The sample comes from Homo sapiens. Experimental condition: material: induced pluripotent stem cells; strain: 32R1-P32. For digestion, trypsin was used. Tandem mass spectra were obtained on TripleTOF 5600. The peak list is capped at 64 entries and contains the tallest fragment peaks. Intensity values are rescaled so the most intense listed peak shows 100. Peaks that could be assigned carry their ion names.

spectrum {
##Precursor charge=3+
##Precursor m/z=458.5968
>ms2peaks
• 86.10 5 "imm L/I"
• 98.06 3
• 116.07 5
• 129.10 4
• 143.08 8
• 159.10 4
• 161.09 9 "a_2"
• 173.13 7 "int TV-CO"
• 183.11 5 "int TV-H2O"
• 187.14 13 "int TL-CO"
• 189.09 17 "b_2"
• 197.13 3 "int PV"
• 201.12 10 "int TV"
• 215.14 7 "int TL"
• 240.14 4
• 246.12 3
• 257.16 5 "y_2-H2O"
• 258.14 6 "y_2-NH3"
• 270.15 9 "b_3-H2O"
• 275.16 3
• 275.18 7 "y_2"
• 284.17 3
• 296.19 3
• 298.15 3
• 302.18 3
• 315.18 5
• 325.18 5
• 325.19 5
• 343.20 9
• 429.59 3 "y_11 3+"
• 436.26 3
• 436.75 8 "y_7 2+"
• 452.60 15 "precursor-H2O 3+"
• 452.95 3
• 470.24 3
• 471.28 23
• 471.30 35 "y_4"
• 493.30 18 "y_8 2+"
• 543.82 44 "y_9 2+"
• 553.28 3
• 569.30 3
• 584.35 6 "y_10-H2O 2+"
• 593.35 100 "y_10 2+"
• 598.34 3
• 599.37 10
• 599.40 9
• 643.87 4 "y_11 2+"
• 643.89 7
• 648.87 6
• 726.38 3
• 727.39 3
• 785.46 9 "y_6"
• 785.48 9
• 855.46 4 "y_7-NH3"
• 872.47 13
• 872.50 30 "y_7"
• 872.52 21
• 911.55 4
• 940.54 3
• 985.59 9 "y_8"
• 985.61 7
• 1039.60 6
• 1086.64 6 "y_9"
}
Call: STVTLSWKPVQK
How sure: almost certain
Mods: none; Molecular formula: C63H104N16O18; Mass error: -2.1 ppm; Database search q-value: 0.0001; Observed mass: 1372.769 Da